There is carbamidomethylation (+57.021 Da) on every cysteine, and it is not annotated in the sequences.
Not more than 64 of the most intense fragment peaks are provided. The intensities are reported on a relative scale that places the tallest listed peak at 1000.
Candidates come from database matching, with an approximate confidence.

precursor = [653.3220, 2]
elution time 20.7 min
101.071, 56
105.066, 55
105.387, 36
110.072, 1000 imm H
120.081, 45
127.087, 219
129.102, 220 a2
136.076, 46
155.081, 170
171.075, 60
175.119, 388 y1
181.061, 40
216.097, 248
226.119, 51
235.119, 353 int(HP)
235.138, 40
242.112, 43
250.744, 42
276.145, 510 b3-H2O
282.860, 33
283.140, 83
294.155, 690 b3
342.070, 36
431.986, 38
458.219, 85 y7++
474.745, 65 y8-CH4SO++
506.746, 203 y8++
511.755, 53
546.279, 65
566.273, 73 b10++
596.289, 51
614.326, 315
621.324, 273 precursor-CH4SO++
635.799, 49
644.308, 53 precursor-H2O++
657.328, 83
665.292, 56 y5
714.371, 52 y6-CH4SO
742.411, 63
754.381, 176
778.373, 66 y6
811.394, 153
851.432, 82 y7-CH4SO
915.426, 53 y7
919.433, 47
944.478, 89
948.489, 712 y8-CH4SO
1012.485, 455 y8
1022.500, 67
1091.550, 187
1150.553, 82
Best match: GVHPHIVEM[Oxidation]DR (firm)
Modified residues: oxidation on M9
Calculated mass: 1304.6296 Da
Precursor mass error: -0.1 ppm
Explained intensity: 66%
Bond coverage: 5 of 10
From protein: Nebulette (NEBL, O76041)
Location: 823-833
Observed mass: 1304.629 Da

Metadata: In terms of species, the sample is from Homo sapiens. The sample: material: tumor tissue; clinical group: adamantinomatous craniopharyngioma. The protease used was trypsin. Fragmentation: HCD; instrument: Q Exactive Plus.